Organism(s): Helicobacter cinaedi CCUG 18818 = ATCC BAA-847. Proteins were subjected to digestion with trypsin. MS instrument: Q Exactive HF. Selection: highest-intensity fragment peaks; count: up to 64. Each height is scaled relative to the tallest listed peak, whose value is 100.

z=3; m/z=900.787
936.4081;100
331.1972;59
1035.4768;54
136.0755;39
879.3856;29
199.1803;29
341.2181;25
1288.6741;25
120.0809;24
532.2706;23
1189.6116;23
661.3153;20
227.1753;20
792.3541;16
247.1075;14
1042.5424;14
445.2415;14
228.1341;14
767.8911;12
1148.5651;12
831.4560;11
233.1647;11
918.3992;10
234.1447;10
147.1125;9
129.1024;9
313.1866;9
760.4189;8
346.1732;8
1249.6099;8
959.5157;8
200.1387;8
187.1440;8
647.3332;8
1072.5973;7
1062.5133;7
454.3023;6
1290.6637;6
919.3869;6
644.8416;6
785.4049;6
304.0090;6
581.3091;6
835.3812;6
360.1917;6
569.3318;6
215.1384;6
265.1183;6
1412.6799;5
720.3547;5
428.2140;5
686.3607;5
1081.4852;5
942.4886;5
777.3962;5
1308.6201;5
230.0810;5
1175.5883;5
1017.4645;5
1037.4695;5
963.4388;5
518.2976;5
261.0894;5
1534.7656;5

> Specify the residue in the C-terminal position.
Residue: lysine (K).

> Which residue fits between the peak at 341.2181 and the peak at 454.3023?
The peaks are 113.0842 apart, matching leucine or isoleucine (L/I) with residue mass 113.0841.

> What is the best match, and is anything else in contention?
ILNLDTDKEFVYTLVGSMESNPSK
Posterior probability: 99%

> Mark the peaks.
{"imm F": 120.0809, "y1-H2O": 129.1024, "imm Y": 136.0755, "y1": 147.1125, "internal TL-CO": 187.1440, "a2": 199.1803, "internal LN-CO": 200.1387, "internal TL": 215.1384, "b2": 227.1753, "internal LN": 228.1341, "y2": 234.1447, "internal YT-H2O": 247.1075, "internal ME": 261.0894, "internal YT": 265.1183, "y3-H2O": 313.1866, "y3": 331.1972, "b3": 341.2181, "y4-NH3": 428.2140, "y4": 445.2415, "b4": 454.3023, "y5": 532.2706, "b5": 569.3318, "b11++": 644.8416, "y6": 661.3153, "b13-H2O++": 767.8911, "b7": 785.4049, "y7": 792.3541, "y8": 879.3856, "y9-H2O": 918.3992, "y9-NH3": 919.3869, "y9": 936.4081, "y10-H2O": 1017.4645, "y10": 1035.4768, "b9": 1042.5424, "y11": 1148.5651, "b10": 1189.6116, "y12": 1249.6099, "b11": 1288.6741, "y13": 1412.6799, "b13-H2O": 1534.7656}
Probable co-eluting peptide: FINTNLLNEKELSILQAIEATQAK (3+, m/z 901.16): y6 647.3332, y7 760.4189, y8 831.4560, y9 959.5157, y10 1072.5973